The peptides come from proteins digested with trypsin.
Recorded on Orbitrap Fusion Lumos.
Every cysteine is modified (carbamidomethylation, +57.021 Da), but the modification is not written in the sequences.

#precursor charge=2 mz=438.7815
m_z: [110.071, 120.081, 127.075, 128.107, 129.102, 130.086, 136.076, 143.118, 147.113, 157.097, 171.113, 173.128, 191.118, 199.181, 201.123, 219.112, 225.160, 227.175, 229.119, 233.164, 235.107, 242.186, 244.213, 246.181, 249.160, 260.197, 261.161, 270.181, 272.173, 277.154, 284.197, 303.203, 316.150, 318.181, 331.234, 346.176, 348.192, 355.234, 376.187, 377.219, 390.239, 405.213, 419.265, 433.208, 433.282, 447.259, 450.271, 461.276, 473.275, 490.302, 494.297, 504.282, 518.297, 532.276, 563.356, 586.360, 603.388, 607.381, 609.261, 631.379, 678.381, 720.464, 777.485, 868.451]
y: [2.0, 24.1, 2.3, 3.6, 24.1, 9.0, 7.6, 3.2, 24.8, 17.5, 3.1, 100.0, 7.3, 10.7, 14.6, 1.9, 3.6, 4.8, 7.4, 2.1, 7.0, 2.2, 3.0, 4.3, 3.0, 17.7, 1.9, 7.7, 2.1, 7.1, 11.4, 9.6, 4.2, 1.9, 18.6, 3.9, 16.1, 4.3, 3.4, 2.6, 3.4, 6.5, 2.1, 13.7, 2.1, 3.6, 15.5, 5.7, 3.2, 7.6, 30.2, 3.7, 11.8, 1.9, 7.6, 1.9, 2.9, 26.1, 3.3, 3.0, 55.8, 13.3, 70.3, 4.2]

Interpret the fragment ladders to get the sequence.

The precursor, m/z 438.7815 with charge state 2+, has neutral mass 875.548 Da.

y ladder, read from the C-terminal end, beginning with water plus a proton (19.018):
y1 147.113: +128.095 = K
y2 260.197: +113.084 = L/I
y3 331.234: +71.037 = A
y4 494.297: +163.063 = Y
y5 607.381: +113.084 = L/I
y6 720.464: +113.083 = L/I
y7 777.485: +57.021 = G
End of the y ladder to MH+: 99.07 = V

The b-ion series, read from the N-terminus, with a start of 1.007 (one proton):
b(n) 157.097: +156.090 = a gap, perhaps R, or G + V
b(n) 270.181: +113.084 = L/I

Match = VGLLYALK, mass (calc.) = 875.548 Da. The steps do not tell L from I, so the letters chosen there are not shown by the ladders.

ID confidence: 0.99
Identified fragments: 147.11 = y1, 260.20 = y2, 331.23 = y3, 494.30 = y4, 607.38 = y5, 720.46 = y6, 777.49 = y7, 157.10 = b2, 270.18 = b3, 130.09 = y1-NH3, 129.10 = a2, 242.19 = a3, 284.20 = internal GLL, 348.19 = internal LYA, 390.24 = internal LLY, 447.26 = internal GLLY, 461.28 = internal LLYA, 136.08 = imm(Y)
Likely interfering peptide: SIDIFGVK (2+, m/z 439.75): 201.12 = b2, 246.18 = y2, 303.20 = y3, 316.15 = b3, 450.27 = y4, 563.36 = y5, 678.38 = y6